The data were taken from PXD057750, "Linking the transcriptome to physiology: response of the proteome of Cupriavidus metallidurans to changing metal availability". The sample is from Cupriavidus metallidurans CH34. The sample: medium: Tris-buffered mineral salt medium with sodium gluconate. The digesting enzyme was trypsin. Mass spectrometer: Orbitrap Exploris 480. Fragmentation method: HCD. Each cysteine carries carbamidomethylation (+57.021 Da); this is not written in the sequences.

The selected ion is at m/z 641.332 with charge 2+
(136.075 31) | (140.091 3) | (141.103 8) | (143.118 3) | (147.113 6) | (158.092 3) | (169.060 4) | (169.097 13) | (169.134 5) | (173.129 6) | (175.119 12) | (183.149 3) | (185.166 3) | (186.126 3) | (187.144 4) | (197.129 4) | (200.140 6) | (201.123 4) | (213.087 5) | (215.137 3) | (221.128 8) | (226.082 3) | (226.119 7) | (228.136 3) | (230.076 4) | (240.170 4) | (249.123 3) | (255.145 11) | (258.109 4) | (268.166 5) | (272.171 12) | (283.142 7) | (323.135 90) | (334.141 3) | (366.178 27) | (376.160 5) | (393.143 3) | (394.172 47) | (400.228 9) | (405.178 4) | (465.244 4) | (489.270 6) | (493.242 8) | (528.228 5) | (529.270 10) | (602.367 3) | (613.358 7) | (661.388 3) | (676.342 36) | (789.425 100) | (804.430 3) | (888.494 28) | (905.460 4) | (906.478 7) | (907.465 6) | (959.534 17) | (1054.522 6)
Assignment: AN(-17.03)GPAVLFEQPR [70%]
Observed mass: 1280.649 Da
Peaks accounted for:
141.10: PA-CO internal
158.09: y1-NH3
169.06: b2
169.10: PA internal
175.12: y1
226.08: b3
226.12: QP internal
255.15: y2-NH3
258.11: EQ internal
268.17: PAV internal
272.17: y2
323.14: b4
366.18: a5
376.16: b5-H2O
394.17: b5
400.23: y3
405.18: FEQ internal
465.24: a6
489.27: VLFE internal
493.24: b6
529.27: y4
676.34: y5
789.43: y6
888.49: y7
959.53: y8